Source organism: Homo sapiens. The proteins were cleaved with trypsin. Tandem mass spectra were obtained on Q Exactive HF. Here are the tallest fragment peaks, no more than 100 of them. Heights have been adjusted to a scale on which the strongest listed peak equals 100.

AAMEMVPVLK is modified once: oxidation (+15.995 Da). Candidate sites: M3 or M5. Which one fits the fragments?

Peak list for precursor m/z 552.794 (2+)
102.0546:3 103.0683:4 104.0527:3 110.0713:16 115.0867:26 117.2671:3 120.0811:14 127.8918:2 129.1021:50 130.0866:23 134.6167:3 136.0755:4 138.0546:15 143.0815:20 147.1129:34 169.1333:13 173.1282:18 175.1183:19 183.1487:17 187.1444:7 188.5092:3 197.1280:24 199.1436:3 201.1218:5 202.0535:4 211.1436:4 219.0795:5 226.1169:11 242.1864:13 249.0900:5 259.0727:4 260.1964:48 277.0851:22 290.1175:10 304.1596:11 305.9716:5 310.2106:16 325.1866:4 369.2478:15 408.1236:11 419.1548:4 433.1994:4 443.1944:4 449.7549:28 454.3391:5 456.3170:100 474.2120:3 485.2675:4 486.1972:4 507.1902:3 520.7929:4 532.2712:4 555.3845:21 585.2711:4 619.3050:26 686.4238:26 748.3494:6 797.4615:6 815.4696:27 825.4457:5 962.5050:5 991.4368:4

The site that agrees with b3 at 290.1175, y6 at 686.4238 and y7 at 815.4696 is M3 and not M5. AAM[+15.9949]EMVPVLK, with M3 as the site.

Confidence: almost certain, 99%
Explained peaks:
ion	m/z
Imm-E	102.0546
Imm-M	104.0527
a2	115.0867
y1-H2O	129.1021
y1-NH3	130.0866
b2	143.0815
y1	147.1129
int(VP-CO)	169.1333
int(VP)	197.1280
int(AM[+15.9949])	219.0795
b3-CH4SO	226.1169
y2-H2O	242.1864
int(M[+15.9949]E-CO)	249.0900
int(M[+15.9949]E-H2O)	259.0727
y2	260.1964
int(M[+15.9949]E)	277.0851
b3	290.1175
int(PVL)	310.2106
int(M[+15.9949]EM)	408.1236
b4	419.1548
y4	456.3170
int(M[+15.9949]EMV)	507.1902
precursor-CH4SO²⁺	520.7929
y5	555.3845
b6-CH4SO	585.2711
y6	686.4238
y7-H2O	797.4615
y7	815.4696
y8	962.5050